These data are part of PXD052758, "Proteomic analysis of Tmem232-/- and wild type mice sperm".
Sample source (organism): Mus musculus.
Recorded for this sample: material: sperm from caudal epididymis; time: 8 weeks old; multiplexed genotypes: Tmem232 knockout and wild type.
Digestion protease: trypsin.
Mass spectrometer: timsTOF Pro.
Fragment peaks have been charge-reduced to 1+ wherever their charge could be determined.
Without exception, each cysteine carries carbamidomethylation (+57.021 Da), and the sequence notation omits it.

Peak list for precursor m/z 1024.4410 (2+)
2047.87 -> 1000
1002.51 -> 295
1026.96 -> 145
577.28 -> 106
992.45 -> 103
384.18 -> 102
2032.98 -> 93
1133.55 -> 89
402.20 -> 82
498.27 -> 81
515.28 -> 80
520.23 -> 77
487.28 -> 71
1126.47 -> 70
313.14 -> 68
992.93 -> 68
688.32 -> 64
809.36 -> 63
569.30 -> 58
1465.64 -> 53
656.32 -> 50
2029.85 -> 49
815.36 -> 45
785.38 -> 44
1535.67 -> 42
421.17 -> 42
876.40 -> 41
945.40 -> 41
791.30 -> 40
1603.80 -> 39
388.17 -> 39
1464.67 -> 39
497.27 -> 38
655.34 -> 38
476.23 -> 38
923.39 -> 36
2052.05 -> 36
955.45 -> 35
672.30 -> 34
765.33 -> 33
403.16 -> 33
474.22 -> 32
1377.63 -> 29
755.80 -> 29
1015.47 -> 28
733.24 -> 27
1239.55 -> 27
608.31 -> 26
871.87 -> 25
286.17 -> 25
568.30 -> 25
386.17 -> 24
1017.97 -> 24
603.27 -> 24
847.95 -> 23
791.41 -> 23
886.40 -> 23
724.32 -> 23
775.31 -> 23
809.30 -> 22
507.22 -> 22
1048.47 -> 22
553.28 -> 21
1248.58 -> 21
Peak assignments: {"y6": 672.30, "y7": 809.36, "y10": 1126.47, "y11": 1239.55, "y15(2+)": 871.87, "y16(2+)": 945.40, "b4": 421.17, "b5": 520.23, "b7": 809.30, "b4-H2O": 403.16, "b7-H2O": 791.30, "p": 2047.87}
Rank 1: GTFDVECLTTDHYTGGM(+15.99)K [good, 90%]
Modified residues: oxidation on M17
Share of listed intensity explained: 35%
Bond coverage: 8 of 17
Precursor neutral mass: 2046.867 Da